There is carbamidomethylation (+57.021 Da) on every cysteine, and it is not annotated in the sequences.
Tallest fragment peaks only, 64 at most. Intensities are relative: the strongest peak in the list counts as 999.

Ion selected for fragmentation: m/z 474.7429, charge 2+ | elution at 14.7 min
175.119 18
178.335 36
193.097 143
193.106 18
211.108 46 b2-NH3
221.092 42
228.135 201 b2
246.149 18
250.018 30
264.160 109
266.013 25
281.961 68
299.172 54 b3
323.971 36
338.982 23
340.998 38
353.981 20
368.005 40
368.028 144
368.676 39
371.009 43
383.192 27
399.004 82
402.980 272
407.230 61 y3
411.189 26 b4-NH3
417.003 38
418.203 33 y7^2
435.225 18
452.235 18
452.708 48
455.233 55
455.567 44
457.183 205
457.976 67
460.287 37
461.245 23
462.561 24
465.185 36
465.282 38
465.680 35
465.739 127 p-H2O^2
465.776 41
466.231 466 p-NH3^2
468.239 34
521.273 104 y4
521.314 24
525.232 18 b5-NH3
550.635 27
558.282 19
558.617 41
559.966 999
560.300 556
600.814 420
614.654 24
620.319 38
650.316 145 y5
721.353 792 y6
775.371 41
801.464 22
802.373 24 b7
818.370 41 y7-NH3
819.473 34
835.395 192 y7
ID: INAENPYK
Chance of being right: 0.99
Also possible: n/a
Modified residues: none; Theoretical neutral mass: 947.4712 Da; Cleavages seen: 6 of 7

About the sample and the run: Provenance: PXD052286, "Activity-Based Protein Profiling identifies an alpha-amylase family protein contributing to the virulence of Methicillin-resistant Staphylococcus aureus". The analysed material came from Staphylococcus aureus. Sample conditions: strain: USA300 JE2; material: cells; medium: tryptic soy agar with 100 mM MgCl2; time: 24 h growth; extract: streptavidin enrichment of probe-labelled proteins. For digestion, trypsin was used. MS2 spectra: CID, acquired on LTQ Orbitrap.